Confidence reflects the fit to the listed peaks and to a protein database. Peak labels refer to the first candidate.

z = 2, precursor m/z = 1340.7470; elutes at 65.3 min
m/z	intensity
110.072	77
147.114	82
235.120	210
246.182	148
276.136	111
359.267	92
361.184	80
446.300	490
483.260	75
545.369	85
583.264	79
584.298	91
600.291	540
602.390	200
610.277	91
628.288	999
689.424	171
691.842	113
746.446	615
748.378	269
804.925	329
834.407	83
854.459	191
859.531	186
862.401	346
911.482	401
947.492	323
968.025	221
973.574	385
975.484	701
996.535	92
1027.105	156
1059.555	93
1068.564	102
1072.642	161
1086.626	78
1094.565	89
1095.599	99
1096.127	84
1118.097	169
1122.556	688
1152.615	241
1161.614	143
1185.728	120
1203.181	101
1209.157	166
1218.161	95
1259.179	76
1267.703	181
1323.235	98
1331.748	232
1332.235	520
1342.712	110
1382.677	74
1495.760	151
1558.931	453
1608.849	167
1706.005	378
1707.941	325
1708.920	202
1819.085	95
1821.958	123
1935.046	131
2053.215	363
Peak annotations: 147.114 y1 +K, 246.182 y2 +V, 359.267 y3 +I, 446.300 y4 +S, 545.369 y5 +V, 602.390 y6 +G, 689.424 y7 +S, 746.446 y8 +G, 859.531 y9 +I, 973.574 y10 +N, 1072.642 y11 +V, 1185.728 y12 +L, 1558.931 y15 +PYL, 1706.005 y16 +F, 1819.085 y17 +I, 2053.215 y19 +PH, 1027.105 y19^2, 1203.181 y22^2 +TNH, 276.136 b2 +FQ, 628.288 b5 +TNH, 862.401 b7 +PH, 975.484 b8 +I, 1122.556 b9 +F, 1382.677 b11 +PY, 1495.760 b12 +L, 748.378 b12^2, 1608.849 b13 +L, 804.925 b13^2, 854.459 b14^2 +V, 1821.958 b15 +N, 911.482 b15^2, 1935.046 b16 +I, 968.025 b16^2, 996.535 b17^2 +G, 1068.564 b19^2 +SG, 1118.097 b20^2 +V, 1161.614 b21^2 +S, 1218.161 b22^2 +I, 1086.626 y20-H2O^2, 610.277 b5-H2O, 1059.555 b19-H2O^2, 1152.615 b21-H2O^2, 1209.157 b22-H2O^2, 1259.179 b23-NH3^2, 600.291 a5, 834.407 a7, 947.492 a8, 1094.565 a9, 1331.748 p-H2O^2, 1332.235 p-NH3^2, 235.120 HP internal, 110.072 immonium H
Peptide call: FQTNHPHIFPYLLVNIGSGVSIVK
P(correct): 0.99
Competing matches: none found
Modifications: none
Formula: C127H194N32O32
Monoisotopic mass: 2679.4537 Da
Precursor mass error: +9.6 ppm
Explained intensity: 89%
Backbone bonds with an ion: 18 of 23
Species: Homo sapiens
Residues the ladder does not order: F1-Q2, T3-H5, P6-H7, P10-Y11

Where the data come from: Sample origin: Homo sapiens. Digestion: trypsin. Spectra were acquired by HCD fragmentation.